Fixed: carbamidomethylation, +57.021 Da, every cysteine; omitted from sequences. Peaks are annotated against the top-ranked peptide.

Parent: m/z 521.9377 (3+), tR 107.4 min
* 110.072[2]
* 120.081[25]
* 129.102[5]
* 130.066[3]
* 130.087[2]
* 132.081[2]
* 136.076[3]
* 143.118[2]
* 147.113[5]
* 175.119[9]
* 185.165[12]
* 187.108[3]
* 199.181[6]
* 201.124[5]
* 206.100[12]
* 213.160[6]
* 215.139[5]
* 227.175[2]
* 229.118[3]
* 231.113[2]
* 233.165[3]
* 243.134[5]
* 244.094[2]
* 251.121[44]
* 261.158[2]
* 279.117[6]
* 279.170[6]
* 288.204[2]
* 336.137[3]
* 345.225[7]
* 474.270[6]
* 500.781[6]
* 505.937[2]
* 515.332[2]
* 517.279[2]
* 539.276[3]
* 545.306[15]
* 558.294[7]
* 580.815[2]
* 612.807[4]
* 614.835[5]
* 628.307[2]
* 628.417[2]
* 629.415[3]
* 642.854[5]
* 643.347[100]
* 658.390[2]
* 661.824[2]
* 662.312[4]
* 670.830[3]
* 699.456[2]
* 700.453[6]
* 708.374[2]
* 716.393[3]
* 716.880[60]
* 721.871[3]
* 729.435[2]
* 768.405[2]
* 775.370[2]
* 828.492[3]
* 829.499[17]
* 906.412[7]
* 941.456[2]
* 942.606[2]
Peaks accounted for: 175.119: y1 | 345.225: y3 | 474.270: y4 | 545.306: y5 | 658.390: y6 | 729.435: y7 | 500.781: y9++ | 558.294: y10++ | 614.835: y11++ | 643.347: y12++ | 716.880: y13++ | 279.117: b2 | 336.137: b3 | 906.412: b8 | 708.374: y13-NH3++ | 251.121: a2 | 201.124: ID-CO internal | 229.118: ID internal | 120.081: immonium F
Potential peptides:
#1 MFGIDRDAIAQ(+0.98)AVR: 99%
Modifications: deamidation on Q11
Calculated mass: 1562.7875 Da
Precursor mass error: +2.4 ppm
Share of listed intensity explained: 65%
Protein's organism: Homo sapiens
Order not shown by the fragments: R6-D7, A12-V13

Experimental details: The biological material was derived from Homo sapiens. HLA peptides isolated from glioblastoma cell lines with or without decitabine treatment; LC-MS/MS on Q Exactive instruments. The sample: material: glioblastoma cell line cells. MS2 fragmentation method: HCD.